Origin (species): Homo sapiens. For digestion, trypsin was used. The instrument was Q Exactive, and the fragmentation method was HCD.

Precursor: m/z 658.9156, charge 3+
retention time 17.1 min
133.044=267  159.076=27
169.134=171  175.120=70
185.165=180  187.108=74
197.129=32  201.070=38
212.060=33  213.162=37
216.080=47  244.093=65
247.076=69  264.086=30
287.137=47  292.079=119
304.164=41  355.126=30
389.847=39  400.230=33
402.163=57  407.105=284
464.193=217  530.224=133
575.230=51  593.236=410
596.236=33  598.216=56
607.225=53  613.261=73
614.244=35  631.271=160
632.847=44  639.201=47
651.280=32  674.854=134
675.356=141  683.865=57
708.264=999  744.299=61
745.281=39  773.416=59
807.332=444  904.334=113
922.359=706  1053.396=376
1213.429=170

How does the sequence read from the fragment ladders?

Since the precursor at m/z 658.9156 has charge 3+, its neutral mass is 1973.725 Da.

y series, reading in from the C-terminus, initial value water plus a proton (19.018):
y1 175.120: +156.102 = R
y2 304.164: +129.044 = E
y3 464.193: +160.029 = C(+57.02)
y4 593.236: +129.043 = E
y5 708.264: +115.028 = D
y6 807.332: +99.068 = V
y7 922.359: +115.027 = D
y9 1213.429: +291.070 = tentatively C(+57.02) + M, order unknown
Interval from the last y ion to the full peptide (MH+): 761.30 = an unresolved gap

b series, reading in from the N-terminus, initial value a proton (1.007):
b2 159.076: +158.069 = tentatively A + S, or G + T, order unknown
b3 287.137: +128.061 = Q
b4 402.163: +115.026 = D
b5 530.224: +128.061 = Q
b6 631.271: +101.047 = T

The complement of y 1213.429 lies 131.04 from b 631.271: M

So far the sequence reads <gap 158.069>QDQTM<gap 291.070>DVDEC(+57.02)ER, with masses in place of the unread parts.

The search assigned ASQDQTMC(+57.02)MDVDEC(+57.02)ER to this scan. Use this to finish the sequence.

AS weighs 158.069, for the gap of 158.069.
C(+57.02)M weighs 291.071, for the gap of 291.070.
Whole peptide: calculated 1973.722 Da, measured 1973.725.

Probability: 0.99
Assignments:
133.044: C(cam) immonium
159.076: b2
175.120: y1
244.093: internal QD
247.076: internal MD
264.086: internal MC(+57.02)-CO
287.137: b3
292.079: internal MC(+57.02)
304.164: y2
402.163: b4
407.105: internal C(+57.02)MD
464.193: y3
530.224: b5
575.230: y4-H2O
593.236: y4
598.216: y9-H2O++
607.225: y9++
613.261: b6-H2O
614.244: b6-NH3
631.271: b6
708.264: y5
744.299: b7-H2O
745.281: b7-NH3
807.332: y6
904.334: b8-H2O
922.359: y7
1213.429: y9